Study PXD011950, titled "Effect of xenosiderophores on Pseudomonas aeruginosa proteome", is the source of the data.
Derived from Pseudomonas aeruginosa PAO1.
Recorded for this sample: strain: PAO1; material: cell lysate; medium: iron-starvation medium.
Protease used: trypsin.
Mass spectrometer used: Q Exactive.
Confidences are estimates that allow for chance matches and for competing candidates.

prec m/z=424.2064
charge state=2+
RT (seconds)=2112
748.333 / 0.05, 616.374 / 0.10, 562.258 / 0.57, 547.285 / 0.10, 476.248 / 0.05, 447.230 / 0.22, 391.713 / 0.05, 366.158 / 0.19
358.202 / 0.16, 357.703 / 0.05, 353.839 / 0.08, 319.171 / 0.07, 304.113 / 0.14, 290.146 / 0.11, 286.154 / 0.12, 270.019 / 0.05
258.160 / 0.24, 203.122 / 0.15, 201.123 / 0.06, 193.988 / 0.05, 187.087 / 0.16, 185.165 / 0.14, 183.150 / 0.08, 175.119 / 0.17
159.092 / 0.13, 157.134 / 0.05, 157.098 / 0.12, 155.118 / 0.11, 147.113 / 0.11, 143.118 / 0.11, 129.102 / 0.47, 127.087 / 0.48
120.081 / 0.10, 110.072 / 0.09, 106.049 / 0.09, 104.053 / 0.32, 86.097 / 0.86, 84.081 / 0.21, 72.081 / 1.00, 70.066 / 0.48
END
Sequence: VWDQSGR (prob. 99%)
Mods: none
Elemental formula: C36H54N12O12
Intensity explained: 35%
Cleavages seen: 5 of 6
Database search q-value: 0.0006
Source protein: Succinylornithine transaminase/acetylornithine aminotransferase (aruC, O30508)
Residues: 36-42
Species: Pseudomonas aeruginosa
Neutral mass: 846.398 Da
Residues whose order the peaks leave open: S5-G6
Interpreted peaks:
72.081	Imm-V
159.092	Imm-W
175.119	y1
258.160	a2
286.154	b2
319.171	y3
366.158	y6-NH3^2
447.230	y4
562.258	y5
748.333	y6